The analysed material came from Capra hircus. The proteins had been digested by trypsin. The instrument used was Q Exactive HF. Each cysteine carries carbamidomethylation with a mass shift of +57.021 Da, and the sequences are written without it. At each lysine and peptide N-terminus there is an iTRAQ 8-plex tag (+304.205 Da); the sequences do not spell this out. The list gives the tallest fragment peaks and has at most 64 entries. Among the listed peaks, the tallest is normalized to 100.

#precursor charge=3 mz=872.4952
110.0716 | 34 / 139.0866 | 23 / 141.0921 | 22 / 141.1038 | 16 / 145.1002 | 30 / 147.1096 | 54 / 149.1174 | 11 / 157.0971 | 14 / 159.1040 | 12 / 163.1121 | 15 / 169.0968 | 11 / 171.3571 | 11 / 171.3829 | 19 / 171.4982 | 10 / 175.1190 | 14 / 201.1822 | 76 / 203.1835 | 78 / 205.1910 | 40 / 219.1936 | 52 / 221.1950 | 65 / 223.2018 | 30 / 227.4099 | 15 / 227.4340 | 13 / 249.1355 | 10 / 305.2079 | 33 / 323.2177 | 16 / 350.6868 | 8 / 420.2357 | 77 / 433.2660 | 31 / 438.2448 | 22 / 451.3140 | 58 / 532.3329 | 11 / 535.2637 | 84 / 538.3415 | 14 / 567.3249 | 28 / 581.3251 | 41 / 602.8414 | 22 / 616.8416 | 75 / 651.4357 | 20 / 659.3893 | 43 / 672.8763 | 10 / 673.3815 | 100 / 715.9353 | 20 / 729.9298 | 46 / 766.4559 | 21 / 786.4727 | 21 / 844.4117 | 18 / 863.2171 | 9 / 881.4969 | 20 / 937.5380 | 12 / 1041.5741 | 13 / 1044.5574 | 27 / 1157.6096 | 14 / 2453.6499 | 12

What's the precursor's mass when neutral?
The neutral mass is 2614.464 Da, from (m/z − 1.00728) × 3.

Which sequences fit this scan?
DN(+0.98)GKHALIIYDDLSK 99%

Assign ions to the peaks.
110.0716 [immonium H] | 420.2357 [b1] | 451.3140 [y1] | 535.2637 [b2] | 538.3415 [y2] | 581.3251 [b5++] | 616.8416 [b6++] | 651.4357 [y3] | 673.3815 [b7++] | 729.9298 [b8++] | 766.4559 [y4] | 786.4727 [b9++] | 881.4969 [y5] | 1044.5574 [y6] | 1157.6096 [y7]